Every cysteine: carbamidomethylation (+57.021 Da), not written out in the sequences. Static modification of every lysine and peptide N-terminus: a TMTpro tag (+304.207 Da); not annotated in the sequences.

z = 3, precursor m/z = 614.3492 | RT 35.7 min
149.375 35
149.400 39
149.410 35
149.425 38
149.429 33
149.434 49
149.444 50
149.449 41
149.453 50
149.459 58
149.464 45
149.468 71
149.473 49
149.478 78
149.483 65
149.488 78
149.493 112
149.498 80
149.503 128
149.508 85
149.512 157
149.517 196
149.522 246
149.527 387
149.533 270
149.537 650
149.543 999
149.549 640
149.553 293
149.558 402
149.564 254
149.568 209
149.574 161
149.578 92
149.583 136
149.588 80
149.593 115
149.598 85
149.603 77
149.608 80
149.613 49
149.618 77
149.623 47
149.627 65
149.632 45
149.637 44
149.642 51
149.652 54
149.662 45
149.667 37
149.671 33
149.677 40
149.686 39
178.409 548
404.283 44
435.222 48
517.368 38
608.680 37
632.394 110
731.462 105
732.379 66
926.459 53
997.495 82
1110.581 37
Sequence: VVEVLAGHGHLYSR (0.90)
PTMs: only the fixed ones; Share of listed intensity explained: 7%; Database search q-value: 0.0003; Protein: Fatty acid synthase (FASN, P49327); Measured neutral mass: 1840.026 Da; Order taken from the database: V2-E3, G9-R14
Ions assigned:
b1 404.283
y7^2+ 435.222
precursor-NH3^3+ 608.680
b3 632.394
b4 731.462
y6 732.379
y8 926.459
y9 997.495
y10 1110.581

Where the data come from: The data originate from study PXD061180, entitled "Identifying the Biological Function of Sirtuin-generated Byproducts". Source organism: Homo sapiens. Recorded for this sample: strain: HCT116; material: cell lysate; extract: soluble fraction after 48-58 °C heat gradient; multiplexed treatments: water control, O-acetyl-ADP-ribose, ADP-ribose, nicotinamide, NAD, AMP (1 mM each). The peptides result from digestion with trypsin. Acquisition: HCD on Orbitrap Fusion Lumos.